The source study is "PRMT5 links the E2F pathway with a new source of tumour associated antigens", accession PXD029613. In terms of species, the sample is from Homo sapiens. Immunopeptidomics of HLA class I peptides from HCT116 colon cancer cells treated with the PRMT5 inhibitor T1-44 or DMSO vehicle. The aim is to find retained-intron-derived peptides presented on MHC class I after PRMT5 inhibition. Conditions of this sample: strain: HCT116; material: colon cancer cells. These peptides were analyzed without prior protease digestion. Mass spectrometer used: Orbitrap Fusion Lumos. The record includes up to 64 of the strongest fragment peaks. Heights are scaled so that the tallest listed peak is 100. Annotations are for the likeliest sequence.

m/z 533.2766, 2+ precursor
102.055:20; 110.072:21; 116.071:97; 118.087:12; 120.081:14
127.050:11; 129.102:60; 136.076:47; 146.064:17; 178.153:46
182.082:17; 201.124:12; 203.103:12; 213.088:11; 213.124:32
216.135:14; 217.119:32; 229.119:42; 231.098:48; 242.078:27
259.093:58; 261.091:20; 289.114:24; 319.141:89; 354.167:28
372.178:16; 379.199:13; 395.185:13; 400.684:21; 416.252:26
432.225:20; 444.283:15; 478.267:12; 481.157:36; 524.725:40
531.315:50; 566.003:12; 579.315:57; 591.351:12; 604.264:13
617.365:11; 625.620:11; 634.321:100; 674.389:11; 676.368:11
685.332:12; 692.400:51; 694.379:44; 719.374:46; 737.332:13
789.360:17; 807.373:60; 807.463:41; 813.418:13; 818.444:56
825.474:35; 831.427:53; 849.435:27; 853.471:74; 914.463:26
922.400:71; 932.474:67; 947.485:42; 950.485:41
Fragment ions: {"y1": 116.071, "y2": 217.119, "y4": 444.283, "y5": 531.315, "y6": 694.379, "y7": 807.463, "b2": 259.093, "b3": 372.178, "b7": 849.435, "b8": 950.485, "y6-H2O": 676.368, "b3-H2O": 354.167, "b5-H2O": 604.264, "b7-H2O": 831.427, "b8-H2O": 932.474, "a1": 102.055, "a2": 231.098, "internal YSK": 379.199, "internal SKVT": 416.252, "internal YSKV": 478.267, "immonium Y": 136.076}
Peptide candidates:
* EELYSKVTP: almost certain, 99%
Modified residues: none; Formula: C48H76N10O17; Mass error: -0.3 ppm; Backbone bonds with an ion: 6 of 8; Protein match: Ubiquitin-associated and SH3 domain-containing protein B (UBASH3B, Q8TF42); Organism: Homo sapiens; Order not shown by the fragments: K6-V7